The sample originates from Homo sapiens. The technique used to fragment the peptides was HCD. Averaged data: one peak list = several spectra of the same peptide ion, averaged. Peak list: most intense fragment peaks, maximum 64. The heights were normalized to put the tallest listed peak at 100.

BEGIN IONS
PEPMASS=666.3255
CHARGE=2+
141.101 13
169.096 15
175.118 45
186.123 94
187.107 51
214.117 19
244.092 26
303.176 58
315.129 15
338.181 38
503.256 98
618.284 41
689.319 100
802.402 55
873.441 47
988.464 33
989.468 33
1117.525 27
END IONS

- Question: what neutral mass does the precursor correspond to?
  Using (m/z − 1.00728) × 2, the mass is 1330.636 Da.

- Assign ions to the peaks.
  175.118 (y1+); 303.176 (y2+); 503.256 (y4+); 618.284 (y5+); 689.319 (y6+); 802.402 (y7+); 873.441 (y8+)

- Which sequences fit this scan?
    DLETAIADAEQR, almost certain, 99%

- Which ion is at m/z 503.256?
  m/z 503.256 is labelled y4+, which refers to the last 4 residues (AEQR), charge 1+.

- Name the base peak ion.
  The ion y6+ accounts for m/z 689.319: the last 6 residues (ADAEQR), charge 1+.